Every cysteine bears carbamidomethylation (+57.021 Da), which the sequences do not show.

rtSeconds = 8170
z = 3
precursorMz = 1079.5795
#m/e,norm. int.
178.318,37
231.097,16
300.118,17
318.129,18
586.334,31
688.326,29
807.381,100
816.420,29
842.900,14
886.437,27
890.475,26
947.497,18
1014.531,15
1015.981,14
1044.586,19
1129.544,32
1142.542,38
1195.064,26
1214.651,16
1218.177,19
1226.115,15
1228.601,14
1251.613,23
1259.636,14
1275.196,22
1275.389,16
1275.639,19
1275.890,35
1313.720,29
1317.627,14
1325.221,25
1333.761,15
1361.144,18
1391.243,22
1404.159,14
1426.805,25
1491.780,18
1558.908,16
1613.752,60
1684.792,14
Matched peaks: 586.334 = y5; 1251.613 = b12; 1325.221 = y24++; 1333.761 = y12; 1558.908 = y14
Likeliest peptide: AALNSMTNSFITQLGEPKPTVLSLHPGWVK (low)
Precursor neutral mass: 3235.717 Da
Looks chimeric with: TESLSSMLMGGIAFQAPPYNPNDKPAEESR (3+), giving 231.097 = b2; 318.129 = b3; 688.326 = y6; 816.420 = y7; 1142.542 = y10; 1613.752 = y14; 1684.792 = y15

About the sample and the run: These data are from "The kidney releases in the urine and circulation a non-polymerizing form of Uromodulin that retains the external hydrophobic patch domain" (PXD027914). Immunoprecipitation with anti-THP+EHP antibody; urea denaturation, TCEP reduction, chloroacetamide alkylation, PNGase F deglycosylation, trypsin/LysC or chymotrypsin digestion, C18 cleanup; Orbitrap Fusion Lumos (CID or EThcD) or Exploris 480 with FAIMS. Recorded for this sample: organism: Homo sapiens; method: Orbitrap Fusion Lumos, trypsin digest, EThcD. Cleavage enzyme: trypsin. Fragmented by HCD.